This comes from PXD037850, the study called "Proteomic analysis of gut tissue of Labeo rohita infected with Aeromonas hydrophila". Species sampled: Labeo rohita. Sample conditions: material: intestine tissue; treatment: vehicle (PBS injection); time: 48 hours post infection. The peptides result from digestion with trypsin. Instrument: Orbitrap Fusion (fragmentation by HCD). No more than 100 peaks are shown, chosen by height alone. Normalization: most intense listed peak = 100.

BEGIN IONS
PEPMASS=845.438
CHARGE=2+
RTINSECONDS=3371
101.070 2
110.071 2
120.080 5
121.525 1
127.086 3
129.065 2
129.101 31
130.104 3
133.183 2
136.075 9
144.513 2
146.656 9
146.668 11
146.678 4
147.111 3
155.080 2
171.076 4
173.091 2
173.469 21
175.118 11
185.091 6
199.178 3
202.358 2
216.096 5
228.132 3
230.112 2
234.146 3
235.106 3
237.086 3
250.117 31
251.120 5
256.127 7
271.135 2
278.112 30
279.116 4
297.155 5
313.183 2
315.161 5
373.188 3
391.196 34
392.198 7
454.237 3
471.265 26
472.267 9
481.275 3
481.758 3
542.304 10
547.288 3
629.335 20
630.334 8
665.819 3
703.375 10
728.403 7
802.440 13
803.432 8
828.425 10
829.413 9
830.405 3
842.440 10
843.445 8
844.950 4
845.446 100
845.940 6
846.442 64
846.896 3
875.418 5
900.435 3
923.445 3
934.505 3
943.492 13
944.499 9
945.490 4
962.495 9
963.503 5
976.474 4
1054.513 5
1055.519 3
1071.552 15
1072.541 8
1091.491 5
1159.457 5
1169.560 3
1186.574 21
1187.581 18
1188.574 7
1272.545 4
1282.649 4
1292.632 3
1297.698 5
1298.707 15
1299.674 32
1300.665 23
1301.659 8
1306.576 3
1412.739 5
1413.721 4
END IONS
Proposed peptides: {"NYILDQTNVSAPAQR": "fairly high"}
Modified residues: none; Chemical formula: C72H116N22O25; Bond coverage: 11 of 14; Observed mass: 1688.861 Da
Peaks accounted for: imm. Q (101.070), imm. Y (136.075), y(1) (175.118), internal TN (216.096), internal QT (230.112), a(2) (250.117), a(2) isotope (251.120), internal SAP (256.127), b(2) (278.112), b(2) isotope (279.116), internal PAQ (297.155), b(3)-H2O (373.188), b(3) (391.196), b(3) isotope (392.198), y(4)-NH3 (454.237), y(4) (471.265), y(4) isotope (472.267), y(5) (542.304), y(6) (629.335), y(6) isotope (630.334), y(7) (728.403), b(7)-H2O (830.405), y(8) (842.440), y(8) isotope (843.445), y(9) (943.492), y(9) isotope (944.499), y(10)-NH3 (1054.513), y(10)-NH3 isotope (1055.519), y(10) (1071.552), y(11)-NH3 (1169.560), y(11) (1186.574), y(11) isotope (1187.581), y(11) 2nd isotope (1188.574), y(12) (1299.674), y(13) (1412.739)